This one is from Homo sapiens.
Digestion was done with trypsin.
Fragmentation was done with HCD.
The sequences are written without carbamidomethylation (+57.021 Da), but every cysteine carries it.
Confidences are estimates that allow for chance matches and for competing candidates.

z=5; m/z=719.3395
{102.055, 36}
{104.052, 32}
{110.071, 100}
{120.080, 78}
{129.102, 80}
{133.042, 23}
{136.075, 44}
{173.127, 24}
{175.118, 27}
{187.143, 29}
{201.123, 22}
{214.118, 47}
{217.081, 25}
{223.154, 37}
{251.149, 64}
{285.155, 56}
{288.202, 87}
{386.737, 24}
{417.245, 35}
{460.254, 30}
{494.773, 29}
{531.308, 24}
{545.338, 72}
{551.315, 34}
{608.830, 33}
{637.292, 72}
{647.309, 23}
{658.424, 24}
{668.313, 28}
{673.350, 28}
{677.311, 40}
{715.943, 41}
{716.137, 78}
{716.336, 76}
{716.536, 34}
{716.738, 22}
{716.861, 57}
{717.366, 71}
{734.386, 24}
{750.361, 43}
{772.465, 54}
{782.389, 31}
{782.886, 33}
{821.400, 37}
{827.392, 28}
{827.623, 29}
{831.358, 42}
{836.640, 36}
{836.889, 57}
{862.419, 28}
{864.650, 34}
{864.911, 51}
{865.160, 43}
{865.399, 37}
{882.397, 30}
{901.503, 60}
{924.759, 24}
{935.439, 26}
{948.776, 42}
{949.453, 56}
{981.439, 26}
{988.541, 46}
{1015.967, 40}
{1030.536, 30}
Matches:
1. HLEEQIAKVDREYEECMSEDLSENIKEIR (prob. 0.99)
Modifications: only the fixed ones
Molecular formula: C150H242N42O56S2
Theoretical neutral mass: 3591.6821 Da
Precursor error: -5.8 ppm
Explained intensity: 61%
Bonds covered: 17 of 28
Source protein: Kinetochore protein NDC80 homolog (NDC80, O14777)
Taxon: Homo sapiens
Precursor neutral mass: 3591.661 Da
Order taken from the database: H1-L2, E3-Q5, I6-A7, K8-E15
Peaks accounted for:
m/z 175.12: y(1) +R
m/z 288.20: y(2) +I
m/z 417.25: y(3) +E
m/z 545.34: y(4) +K
m/z 658.42: y(5) +I
m/z 772.47: y(6) +N
m/z 386.74: y(6)++
m/z 901.50: y(7) +E
m/z 988.54: y(8) +S
m/z 494.77: y(8)++
m/z 551.32: y(9)++ +L
m/z 608.83: y(10)++ +D
m/z 673.35: y(11)++ +E
m/z 716.86: y(12)++ +S
m/z 782.39: y(13)++ +M
m/z 924.76: y(22)+++
m/z 251.15: b(2) +HL
m/z 637.29: b(5) +EEQ
m/z 821.40: b(7) +IA
m/z 935.44: b(15)++
m/z 677.31: b(16)+++ +C
m/z 831.36: b(20)+++
m/z 223.15: a(2)
m/z 715.94: parent-NH3^5
m/z 173.13: int LS-CO
m/z 201.12: int LS
m/z 217.08: int SE
m/z 102.06: immonium E
m/z 104.05: immonium M
m/z 110.07: immonium H
m/z 133.04: immonium C(cam)
m/z 136.08: immonium Y
m/z 716.14: parent-NH3^5 isotope
m/z 716.34: parent-NH3^5 2nd isotope
m/z 716.54: parent-NH3^5 3rd isotope
m/z 717.37: y(12)++ isotope
m/z 782.89: y(13)++ isotope